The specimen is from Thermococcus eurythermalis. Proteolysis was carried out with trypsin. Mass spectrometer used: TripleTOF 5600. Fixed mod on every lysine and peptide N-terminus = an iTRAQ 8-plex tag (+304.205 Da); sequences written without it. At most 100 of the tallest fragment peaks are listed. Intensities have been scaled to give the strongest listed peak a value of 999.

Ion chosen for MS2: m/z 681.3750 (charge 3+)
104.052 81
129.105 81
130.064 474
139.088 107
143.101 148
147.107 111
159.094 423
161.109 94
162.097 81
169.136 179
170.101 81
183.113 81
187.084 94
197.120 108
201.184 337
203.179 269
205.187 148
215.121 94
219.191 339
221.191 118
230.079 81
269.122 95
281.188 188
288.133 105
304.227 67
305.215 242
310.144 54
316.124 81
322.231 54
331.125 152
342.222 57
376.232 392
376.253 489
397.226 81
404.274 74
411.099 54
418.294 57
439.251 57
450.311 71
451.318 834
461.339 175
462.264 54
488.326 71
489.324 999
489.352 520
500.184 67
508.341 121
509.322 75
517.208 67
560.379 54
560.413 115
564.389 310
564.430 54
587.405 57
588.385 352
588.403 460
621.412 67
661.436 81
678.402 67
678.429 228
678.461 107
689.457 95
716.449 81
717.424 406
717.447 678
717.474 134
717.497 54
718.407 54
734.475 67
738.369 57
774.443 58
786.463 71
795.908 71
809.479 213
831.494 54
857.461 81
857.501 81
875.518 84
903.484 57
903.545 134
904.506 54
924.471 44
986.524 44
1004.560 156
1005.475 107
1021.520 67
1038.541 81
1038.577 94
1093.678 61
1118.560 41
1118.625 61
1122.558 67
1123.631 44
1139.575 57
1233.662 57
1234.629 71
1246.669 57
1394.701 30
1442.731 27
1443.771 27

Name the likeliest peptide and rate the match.
ALVEWTNDMNLK
Confidence: confident, 99%

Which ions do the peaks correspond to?
451.318 y1+ +K, 564.389 y2+ +L, 678.461 y3+ +N, 809.479 y4+ +M, 1038.541 y6+ +ND, 1139.575 y7+ +T, 376.253 b1+ +A, 489.324 b2+ +L, 588.403 b3+ +V, 717.447 b4+ +E, 903.545 b5+ +W, 1004.560 b6+ +T, 1118.625 b7+ +N, 1233.662 b8+ +D, 661.436 y3-NH3+, 1021.520 y6-NH3+, 1122.558 y7-NH3+, 986.524 b6-H2O+, 461.339 a2+, 560.413 a3+, 689.457 a4+, 875.518 a5+, 331.125 int(TND), 517.208 int(WTND), 104.052 M immonium, 159.094 W immonium, 305.215 tag ion

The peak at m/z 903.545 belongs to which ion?
What appears at m/z 903.545 is b5+, namely the first 5 residues (ALVEW), charge 1+.

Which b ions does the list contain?
b1, b2, b3, b4, b5, b6, b7 and b8.

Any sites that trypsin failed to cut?
No, none.

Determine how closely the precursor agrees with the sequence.
Since the calculated m/z is 681.3782, the error works out to -4.7 ppm.